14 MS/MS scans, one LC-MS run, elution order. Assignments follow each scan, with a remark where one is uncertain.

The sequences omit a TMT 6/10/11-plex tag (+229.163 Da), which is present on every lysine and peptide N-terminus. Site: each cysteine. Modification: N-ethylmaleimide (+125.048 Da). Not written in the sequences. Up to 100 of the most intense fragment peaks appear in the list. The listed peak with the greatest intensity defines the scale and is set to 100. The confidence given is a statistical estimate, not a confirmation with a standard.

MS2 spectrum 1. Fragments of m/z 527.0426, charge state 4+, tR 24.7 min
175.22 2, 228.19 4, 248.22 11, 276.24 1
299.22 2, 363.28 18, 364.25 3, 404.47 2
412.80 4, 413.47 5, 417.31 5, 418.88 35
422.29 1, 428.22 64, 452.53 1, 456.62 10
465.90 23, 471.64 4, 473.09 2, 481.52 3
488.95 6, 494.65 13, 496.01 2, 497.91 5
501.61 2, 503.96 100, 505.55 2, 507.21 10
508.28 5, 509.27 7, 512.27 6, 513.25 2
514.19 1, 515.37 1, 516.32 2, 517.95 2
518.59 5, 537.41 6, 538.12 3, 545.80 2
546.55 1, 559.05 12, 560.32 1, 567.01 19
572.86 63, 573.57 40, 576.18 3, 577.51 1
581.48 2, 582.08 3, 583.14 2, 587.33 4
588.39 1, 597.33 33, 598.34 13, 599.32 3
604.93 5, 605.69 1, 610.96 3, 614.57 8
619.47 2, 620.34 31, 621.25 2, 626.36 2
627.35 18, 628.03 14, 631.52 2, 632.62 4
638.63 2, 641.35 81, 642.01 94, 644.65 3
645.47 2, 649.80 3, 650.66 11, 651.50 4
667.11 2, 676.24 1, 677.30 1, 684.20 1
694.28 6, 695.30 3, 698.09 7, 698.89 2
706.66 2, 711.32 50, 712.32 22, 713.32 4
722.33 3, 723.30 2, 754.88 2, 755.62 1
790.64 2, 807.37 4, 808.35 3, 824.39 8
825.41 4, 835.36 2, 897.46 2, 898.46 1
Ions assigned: nothing assigned
Peptide: none found

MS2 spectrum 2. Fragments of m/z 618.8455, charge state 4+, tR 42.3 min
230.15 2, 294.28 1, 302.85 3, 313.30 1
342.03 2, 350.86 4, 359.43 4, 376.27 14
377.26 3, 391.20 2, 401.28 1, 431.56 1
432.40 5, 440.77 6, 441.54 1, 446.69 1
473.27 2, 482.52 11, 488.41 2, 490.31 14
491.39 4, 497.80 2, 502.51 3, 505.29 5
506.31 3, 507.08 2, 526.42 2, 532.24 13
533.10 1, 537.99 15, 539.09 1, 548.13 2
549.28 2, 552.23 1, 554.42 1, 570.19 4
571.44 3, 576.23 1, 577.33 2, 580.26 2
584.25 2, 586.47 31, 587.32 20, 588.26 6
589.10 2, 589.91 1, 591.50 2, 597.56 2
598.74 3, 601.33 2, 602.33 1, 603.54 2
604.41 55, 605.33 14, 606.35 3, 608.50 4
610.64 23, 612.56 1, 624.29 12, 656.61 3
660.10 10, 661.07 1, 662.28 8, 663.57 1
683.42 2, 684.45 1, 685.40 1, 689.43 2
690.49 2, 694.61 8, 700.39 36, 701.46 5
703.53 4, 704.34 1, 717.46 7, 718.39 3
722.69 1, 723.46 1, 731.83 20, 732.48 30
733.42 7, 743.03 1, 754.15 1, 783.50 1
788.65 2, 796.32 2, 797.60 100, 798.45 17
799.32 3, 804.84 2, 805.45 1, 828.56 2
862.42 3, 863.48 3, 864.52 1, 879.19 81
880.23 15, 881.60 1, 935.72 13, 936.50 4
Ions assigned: nothing assigned
Peptide: no peptide assigned

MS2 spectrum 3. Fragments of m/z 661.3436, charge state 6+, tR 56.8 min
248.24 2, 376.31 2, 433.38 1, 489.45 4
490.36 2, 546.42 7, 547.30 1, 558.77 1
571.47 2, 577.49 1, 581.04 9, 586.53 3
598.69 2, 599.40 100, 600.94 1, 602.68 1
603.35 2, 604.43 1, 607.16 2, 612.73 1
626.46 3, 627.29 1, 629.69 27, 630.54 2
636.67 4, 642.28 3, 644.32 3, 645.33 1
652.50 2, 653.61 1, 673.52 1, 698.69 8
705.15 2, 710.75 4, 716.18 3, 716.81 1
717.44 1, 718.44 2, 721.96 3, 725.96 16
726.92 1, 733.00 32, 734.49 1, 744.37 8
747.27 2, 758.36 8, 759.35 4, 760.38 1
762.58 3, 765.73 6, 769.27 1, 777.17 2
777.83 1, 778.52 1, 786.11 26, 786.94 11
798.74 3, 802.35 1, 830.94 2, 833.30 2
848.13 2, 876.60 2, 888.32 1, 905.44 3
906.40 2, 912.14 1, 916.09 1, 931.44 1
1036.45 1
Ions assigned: nothing assigned
Peptide: not identified

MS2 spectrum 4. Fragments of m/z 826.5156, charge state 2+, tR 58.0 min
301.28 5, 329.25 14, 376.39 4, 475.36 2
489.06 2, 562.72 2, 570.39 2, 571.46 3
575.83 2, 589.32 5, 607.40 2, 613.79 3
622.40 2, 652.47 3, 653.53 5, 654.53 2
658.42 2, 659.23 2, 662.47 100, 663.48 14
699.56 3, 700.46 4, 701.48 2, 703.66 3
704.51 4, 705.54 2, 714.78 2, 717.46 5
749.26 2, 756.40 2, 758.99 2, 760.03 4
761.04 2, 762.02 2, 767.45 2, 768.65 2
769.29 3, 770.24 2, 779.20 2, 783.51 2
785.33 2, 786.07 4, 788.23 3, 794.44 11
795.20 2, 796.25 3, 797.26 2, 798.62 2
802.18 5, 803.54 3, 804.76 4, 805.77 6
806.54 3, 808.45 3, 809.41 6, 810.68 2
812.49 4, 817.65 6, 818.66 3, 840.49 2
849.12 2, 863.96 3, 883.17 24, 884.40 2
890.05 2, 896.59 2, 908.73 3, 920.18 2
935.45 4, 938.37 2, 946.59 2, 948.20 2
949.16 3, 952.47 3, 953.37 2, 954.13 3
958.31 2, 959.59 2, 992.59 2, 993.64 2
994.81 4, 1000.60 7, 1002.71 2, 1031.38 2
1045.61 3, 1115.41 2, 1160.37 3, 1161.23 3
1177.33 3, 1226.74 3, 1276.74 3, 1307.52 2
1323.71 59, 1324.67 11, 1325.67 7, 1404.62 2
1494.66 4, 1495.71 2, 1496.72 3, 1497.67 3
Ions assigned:
y1: 376.39
y2: 475.36
y3: 589.32
y4: 717.46
y7: 1000.60
y9: 1226.74
y10: 1323.71
y10 2+: 662.47
b1: 329.25
b4: 652.47
b10: 1276.74
y3-H2O: 571.46
y4-NH3: 700.46
y5-H2O: 812.49
b8-H2O: 1045.61
a1: 301.28
a6: 794.44
y4-NH3 13C: 701.48
y10 13C: 1324.67
Peptide: VPPEGLLQNVK - strong, 85%
Calculated mass: 1651.0074 Da
Backbone bonds with an ion: 7 of 10
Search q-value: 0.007
Protein: Vacuolar protein sorting 13D (Vps13d, B1ART2)
Protein positions: 1847-1857

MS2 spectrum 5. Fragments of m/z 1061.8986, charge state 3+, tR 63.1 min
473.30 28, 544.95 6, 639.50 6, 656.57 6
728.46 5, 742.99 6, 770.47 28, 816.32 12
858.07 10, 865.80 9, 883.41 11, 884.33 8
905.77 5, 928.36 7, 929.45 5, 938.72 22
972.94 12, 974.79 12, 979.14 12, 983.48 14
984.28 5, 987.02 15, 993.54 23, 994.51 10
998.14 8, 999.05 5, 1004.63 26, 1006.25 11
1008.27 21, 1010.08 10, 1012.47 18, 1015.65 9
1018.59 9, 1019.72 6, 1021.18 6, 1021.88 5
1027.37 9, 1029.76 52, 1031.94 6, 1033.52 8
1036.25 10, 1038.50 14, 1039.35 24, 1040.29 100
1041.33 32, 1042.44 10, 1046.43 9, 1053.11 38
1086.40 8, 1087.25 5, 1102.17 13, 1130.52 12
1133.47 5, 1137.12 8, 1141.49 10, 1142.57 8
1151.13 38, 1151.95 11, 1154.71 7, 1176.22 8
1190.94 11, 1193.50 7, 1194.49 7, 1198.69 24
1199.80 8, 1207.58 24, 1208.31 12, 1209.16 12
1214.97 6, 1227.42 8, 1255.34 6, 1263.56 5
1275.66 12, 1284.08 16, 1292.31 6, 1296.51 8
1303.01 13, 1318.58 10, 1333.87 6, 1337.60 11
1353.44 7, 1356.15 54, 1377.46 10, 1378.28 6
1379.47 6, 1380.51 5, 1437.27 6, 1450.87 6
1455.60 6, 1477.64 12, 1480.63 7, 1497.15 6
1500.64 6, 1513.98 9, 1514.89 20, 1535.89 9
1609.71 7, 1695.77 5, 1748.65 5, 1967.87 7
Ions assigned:
y2: 473.30
y5: 770.47
y6: 883.41
y13 2+: 972.94
y17 2+: 1296.51
b11 2+: 993.54
b15 2+: 1207.58
b18 2+: 1356.15
b6 or y7: 1012.47
y8 or y15-H2O 2+: 1141.49
y9 or b15-H2O 2+: 1198.69
y6 13C: 884.33
Peptide: TVYQYQCTTWKGEELPAEPK - strong, 95%
Calculated mass: 3182.6567 Da
Backbone bonds with an ion: 6 of 19
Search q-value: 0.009

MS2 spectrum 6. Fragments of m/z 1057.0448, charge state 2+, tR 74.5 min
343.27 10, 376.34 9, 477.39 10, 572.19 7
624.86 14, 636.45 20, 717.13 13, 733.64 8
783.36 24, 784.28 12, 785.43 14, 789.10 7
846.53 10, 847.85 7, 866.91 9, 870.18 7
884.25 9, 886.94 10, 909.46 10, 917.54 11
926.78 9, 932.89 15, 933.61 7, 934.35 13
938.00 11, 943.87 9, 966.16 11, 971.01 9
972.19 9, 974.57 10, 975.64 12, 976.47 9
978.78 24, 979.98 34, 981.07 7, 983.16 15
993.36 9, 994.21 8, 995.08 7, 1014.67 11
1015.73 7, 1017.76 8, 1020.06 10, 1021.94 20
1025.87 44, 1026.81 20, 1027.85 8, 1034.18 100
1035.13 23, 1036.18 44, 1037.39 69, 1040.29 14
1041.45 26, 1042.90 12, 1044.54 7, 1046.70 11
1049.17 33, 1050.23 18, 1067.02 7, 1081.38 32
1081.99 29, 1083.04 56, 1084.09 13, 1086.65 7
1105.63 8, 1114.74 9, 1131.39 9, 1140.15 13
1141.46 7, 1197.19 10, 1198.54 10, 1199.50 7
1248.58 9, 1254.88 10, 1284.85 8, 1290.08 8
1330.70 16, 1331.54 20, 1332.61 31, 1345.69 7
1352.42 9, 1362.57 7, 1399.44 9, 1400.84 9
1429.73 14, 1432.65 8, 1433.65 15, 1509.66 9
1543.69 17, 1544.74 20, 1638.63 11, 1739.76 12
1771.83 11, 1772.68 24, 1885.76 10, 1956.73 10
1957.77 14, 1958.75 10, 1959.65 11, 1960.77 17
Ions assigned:
y1: 376.34
y2: 477.39
y6: 917.54
y7: 974.57
y9: 1330.70
b1: 343.27
b4: 783.36
b5-H2O: 993.36
b4 13C: 784.28
Peptide: ICPDCQGPLTETK - weak, 55%

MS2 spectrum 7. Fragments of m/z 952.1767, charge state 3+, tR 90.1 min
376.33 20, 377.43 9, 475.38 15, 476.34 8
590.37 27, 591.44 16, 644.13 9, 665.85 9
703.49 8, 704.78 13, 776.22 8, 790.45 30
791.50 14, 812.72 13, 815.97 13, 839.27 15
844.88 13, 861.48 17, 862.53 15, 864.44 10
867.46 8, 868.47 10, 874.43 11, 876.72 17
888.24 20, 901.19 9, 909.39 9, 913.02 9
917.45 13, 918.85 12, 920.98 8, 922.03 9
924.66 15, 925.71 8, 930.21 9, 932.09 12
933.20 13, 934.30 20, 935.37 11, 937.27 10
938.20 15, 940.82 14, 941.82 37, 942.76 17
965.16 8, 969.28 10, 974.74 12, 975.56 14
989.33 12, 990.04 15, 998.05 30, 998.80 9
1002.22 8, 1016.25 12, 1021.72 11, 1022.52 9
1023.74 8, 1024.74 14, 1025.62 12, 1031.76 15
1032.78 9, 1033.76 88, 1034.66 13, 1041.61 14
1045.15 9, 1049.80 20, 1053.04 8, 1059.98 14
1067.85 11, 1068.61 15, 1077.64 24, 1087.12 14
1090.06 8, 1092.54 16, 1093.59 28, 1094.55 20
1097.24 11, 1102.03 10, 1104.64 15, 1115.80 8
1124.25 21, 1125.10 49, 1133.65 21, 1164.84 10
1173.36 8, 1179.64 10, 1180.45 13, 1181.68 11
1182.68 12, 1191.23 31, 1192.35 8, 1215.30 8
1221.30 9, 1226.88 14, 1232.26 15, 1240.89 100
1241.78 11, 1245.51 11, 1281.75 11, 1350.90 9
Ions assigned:
y1: 376.33
y2: 475.38
y3: 590.37
y4: 703.49
y5: 790.45
y6: 861.48
y15 2+: 917.45
y18 2+: 1104.64
b8: 1092.54
b9: 1179.64
b14 2+: 876.72
y16-H2O 2+: 965.16
y5 13C: 791.50
Peptide: AQMSNFLASTTNQQEIASLDVK - strong, 90%
Calculated mass: 2853.4948 Da
Backbone bonds with an ion: 11 of 21
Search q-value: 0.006
Protein: SWI/SNF-related matrix-associated actin-dependent regulator of chromatin subfamily D member 2 (Smarcd2, Q99JR8)
Protein positions: 418-439

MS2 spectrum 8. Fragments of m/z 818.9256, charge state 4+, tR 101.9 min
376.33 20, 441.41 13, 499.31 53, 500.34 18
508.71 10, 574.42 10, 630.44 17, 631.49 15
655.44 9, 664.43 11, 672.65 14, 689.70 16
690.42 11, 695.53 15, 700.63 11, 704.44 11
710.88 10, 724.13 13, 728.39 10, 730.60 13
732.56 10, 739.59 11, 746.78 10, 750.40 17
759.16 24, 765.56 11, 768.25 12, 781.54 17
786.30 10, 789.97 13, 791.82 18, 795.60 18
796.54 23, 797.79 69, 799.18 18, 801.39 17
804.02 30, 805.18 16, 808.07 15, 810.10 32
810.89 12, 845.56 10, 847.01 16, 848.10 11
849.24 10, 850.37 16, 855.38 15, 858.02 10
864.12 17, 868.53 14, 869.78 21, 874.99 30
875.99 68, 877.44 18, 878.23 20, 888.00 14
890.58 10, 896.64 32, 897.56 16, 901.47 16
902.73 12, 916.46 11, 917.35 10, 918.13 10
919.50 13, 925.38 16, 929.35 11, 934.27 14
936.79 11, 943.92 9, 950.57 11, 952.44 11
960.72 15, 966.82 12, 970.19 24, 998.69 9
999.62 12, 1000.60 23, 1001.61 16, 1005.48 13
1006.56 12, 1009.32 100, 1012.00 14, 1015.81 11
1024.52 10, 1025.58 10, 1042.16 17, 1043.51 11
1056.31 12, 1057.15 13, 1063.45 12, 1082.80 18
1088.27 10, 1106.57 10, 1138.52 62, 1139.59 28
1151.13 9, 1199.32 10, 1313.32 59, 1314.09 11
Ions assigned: nothing assigned
Peptide: unidentified

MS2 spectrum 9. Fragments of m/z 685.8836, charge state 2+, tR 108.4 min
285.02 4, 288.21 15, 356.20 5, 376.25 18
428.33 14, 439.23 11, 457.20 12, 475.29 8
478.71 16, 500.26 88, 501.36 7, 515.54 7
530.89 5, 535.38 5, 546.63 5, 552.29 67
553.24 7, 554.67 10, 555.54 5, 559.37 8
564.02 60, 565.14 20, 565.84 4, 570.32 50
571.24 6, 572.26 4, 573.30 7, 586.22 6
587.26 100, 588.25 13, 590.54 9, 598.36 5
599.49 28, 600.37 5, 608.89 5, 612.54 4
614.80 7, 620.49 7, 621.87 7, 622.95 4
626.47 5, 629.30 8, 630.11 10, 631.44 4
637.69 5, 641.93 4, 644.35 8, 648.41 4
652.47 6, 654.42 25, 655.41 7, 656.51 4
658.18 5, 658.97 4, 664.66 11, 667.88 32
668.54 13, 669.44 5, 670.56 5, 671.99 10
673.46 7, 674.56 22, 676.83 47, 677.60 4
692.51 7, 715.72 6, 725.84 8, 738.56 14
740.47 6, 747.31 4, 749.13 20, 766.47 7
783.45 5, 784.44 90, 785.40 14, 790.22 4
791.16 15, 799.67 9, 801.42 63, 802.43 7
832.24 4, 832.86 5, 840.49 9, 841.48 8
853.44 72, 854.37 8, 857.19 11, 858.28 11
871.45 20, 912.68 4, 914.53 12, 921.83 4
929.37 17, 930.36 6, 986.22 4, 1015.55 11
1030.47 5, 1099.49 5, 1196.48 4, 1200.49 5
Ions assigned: nothing assigned
Peptide: no confident match

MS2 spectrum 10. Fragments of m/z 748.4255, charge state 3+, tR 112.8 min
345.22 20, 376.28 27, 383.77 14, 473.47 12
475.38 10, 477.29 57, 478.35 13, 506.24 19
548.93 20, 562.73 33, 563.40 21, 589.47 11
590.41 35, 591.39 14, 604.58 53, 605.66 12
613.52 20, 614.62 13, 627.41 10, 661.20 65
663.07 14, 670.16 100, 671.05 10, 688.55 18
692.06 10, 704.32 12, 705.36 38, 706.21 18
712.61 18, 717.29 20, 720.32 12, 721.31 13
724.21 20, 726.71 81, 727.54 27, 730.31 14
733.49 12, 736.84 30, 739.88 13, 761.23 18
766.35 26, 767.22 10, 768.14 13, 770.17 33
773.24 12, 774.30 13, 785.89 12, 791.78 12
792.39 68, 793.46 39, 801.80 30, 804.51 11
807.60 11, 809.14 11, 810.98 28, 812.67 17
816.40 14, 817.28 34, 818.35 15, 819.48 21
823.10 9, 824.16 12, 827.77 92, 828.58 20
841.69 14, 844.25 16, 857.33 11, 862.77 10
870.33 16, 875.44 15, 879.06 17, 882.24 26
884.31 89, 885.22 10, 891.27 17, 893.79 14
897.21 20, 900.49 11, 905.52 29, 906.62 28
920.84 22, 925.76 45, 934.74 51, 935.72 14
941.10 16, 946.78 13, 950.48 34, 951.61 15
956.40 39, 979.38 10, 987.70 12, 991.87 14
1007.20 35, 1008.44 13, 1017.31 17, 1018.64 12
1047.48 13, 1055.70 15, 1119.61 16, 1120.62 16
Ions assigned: nothing assigned
Peptide: no confident match

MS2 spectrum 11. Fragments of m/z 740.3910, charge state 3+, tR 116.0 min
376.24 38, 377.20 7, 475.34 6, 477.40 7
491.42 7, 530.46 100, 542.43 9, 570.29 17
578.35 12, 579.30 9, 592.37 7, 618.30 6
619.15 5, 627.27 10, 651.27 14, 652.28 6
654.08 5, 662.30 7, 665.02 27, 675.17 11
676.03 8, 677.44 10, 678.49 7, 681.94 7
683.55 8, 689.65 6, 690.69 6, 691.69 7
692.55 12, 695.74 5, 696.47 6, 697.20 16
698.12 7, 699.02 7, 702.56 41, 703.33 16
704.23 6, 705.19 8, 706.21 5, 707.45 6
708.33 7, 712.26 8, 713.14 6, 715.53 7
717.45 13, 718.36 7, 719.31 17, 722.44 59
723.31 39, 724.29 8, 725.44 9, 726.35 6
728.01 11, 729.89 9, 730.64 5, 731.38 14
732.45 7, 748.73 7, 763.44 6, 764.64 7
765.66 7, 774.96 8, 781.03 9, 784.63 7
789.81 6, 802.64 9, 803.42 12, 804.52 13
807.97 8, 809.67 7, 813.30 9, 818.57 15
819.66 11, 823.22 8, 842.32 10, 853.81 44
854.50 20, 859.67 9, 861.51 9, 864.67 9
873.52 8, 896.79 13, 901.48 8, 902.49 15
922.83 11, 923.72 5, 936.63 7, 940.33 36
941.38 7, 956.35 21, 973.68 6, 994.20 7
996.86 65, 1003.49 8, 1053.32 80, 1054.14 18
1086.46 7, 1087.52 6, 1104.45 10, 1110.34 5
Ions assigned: nothing assigned
Peptide: unassigned

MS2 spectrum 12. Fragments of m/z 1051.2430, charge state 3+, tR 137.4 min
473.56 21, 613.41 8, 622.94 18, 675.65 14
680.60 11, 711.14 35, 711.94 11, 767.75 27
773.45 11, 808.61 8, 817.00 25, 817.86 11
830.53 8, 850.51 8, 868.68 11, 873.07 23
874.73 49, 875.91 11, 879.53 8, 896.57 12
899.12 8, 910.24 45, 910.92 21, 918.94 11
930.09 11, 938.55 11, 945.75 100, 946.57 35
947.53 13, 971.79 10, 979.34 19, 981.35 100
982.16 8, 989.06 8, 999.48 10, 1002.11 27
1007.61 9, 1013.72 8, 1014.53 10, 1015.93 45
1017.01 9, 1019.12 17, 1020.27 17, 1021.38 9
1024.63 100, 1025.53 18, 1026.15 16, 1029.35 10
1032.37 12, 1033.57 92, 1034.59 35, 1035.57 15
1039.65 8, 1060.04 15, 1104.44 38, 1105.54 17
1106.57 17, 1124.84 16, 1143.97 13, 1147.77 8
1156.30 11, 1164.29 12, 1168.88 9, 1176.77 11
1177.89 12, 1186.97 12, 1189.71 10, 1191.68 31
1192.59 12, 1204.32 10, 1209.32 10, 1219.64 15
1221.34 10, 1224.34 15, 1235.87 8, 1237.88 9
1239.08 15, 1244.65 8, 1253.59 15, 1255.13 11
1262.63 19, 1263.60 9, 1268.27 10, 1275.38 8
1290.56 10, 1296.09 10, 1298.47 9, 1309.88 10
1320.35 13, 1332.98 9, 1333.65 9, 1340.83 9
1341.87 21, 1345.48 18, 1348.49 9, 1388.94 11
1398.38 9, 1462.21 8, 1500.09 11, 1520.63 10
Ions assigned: nothing assigned
Peptide: unknown

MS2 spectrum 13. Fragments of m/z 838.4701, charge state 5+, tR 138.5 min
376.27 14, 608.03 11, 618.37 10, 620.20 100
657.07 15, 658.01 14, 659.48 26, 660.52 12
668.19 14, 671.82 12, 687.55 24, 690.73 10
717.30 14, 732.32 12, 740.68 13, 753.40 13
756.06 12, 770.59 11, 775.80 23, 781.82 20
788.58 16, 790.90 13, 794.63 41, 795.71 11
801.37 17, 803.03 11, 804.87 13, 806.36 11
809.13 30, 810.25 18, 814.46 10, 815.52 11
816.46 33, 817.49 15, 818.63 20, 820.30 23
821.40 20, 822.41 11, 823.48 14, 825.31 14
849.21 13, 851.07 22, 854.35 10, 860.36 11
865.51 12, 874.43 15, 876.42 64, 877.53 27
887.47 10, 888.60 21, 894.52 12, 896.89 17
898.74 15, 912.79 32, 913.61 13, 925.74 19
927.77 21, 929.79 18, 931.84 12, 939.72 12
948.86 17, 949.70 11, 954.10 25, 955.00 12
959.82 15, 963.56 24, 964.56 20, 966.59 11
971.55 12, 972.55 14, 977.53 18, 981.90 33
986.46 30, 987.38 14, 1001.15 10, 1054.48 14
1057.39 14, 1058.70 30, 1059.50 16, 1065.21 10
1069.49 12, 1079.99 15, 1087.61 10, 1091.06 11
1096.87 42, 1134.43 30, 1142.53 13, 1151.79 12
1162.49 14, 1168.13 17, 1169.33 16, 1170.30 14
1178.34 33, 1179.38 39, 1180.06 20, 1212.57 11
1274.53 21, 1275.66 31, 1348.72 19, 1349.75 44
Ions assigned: nothing assigned
Peptide: no confident match

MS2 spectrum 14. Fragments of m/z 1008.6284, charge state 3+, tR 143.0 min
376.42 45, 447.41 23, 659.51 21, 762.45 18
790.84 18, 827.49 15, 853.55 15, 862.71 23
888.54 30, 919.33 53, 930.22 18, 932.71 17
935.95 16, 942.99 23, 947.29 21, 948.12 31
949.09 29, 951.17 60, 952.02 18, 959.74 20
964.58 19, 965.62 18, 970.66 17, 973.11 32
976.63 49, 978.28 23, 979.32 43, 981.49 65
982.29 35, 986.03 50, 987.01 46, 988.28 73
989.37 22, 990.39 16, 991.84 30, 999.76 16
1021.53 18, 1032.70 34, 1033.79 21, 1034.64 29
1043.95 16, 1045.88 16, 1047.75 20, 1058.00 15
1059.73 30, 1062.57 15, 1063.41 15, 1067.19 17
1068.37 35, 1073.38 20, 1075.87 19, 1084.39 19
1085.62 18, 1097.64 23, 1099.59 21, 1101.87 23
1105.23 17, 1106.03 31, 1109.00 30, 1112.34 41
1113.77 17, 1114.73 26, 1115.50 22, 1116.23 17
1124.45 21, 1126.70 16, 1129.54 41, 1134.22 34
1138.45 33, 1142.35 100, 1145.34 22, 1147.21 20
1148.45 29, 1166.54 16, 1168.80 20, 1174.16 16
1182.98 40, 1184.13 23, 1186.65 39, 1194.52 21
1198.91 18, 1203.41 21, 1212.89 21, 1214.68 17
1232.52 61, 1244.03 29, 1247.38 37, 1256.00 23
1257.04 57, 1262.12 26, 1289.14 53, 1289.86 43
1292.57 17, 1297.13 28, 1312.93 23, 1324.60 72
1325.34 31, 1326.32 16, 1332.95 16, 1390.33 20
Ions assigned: nothing assigned
Peptide: no confident match

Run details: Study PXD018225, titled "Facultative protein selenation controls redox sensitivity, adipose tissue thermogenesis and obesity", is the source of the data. Sampled organism(s): Mus musculus. Protease for the digest: trypsin. Which instrument and fragmentation? LTQ Orbitrap Velos and CID. Low-resolution MS/MS; allow 0.5 m/z on fragment masses.